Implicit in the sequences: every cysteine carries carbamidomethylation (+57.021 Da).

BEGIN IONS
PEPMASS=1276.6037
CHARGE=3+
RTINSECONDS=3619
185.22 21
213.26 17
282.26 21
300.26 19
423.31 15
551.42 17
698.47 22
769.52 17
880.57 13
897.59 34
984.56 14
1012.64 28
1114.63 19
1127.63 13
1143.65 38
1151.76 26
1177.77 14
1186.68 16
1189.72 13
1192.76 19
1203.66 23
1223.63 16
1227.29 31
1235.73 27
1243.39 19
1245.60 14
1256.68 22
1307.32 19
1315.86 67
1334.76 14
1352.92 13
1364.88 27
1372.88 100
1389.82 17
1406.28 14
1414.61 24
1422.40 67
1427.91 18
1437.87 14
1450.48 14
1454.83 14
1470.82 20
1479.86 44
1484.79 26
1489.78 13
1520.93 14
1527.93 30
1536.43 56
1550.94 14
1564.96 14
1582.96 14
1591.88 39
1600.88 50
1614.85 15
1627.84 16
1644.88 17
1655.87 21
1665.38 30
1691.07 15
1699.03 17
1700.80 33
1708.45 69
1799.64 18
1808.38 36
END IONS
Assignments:
- y24 2+, 1372.88
- y30 2+, 1708.45
- y23 2+, 1315.86
- y25 2+, 1422.40
- y27 2+, 1536.43
- y9, 1143.65
- y32 2+, 1808.38
- y7, 897.59
- y8, 1012.64
- y22 2+, 1235.73
- y13, 1484.79
- y5, 698.47
- y10, 1256.68
- y29-H2O 2+, 1655.87
- b3-H2O, 282.26
- a2, 185.22
- b3, 300.26
- b15, 1699.03
- b2, 213.26
- y4, 551.42
- y14, 1644.88
- y6, 769.52
- y14-NH3, 1627.84
- y3, 423.31
- b9, 984.56
- y7-NH3, 880.57
Best candidate: LVSLSEQNLVDCSRPEGNQGCNGGLMDQAFQYIK (prob. 0.99)
Calculated mass: 3826.7713 Da
Share of listed intensity explained: 51%
Bonds covered: 19 of 33
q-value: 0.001
Source protein: Procathepsin L (CTSL, A0A6J0UL99)
Position in protein: 161-194
Neutral mass: 3826.789 Da

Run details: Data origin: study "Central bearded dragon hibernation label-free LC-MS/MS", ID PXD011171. Taxon: Pogona vitticeps. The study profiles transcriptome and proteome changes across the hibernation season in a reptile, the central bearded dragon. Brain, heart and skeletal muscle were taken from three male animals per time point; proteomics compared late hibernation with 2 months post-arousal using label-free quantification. The protease here was trypsin. Mass spectrometer: Orbitrap Fusion Lumos. Fragment m/z values are accurate only to about 0.5.